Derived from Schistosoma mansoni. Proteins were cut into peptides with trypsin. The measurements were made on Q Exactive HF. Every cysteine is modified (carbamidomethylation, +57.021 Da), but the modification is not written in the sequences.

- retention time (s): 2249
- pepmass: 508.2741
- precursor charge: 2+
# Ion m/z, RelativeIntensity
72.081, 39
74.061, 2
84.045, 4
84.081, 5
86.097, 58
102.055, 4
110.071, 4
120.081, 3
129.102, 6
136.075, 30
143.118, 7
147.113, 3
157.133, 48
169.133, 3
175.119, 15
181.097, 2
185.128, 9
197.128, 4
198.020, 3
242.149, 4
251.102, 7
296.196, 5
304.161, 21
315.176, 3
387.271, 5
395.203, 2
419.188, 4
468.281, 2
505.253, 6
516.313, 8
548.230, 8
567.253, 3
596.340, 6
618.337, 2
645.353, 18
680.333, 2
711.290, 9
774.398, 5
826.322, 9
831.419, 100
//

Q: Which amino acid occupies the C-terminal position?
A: Arginine [R].

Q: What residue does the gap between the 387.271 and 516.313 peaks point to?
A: It works out to 129.042, which fits glutamate (E) (residue mass 129.043).

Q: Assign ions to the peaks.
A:
175.119: y1+ +R
387.271: y3+ +VL
516.313: y4+ +E
645.353: y5+ +E
774.398: y6+ +E
831.419: y7+ +G
185.128: b2+ +AI
242.149: b3+ +G
157.133: a2+
72.081: imm V
84.045: imm E-H2O
86.097: imm L/I
102.055: imm E

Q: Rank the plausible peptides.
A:
#1 AIGEEEVLR (confident, 99%)

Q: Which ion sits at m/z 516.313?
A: m/z 516.313 = y4+; the last 4 residues (EVLR), charge 1+.

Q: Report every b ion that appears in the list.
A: b2 and b3.

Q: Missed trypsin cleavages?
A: Zero.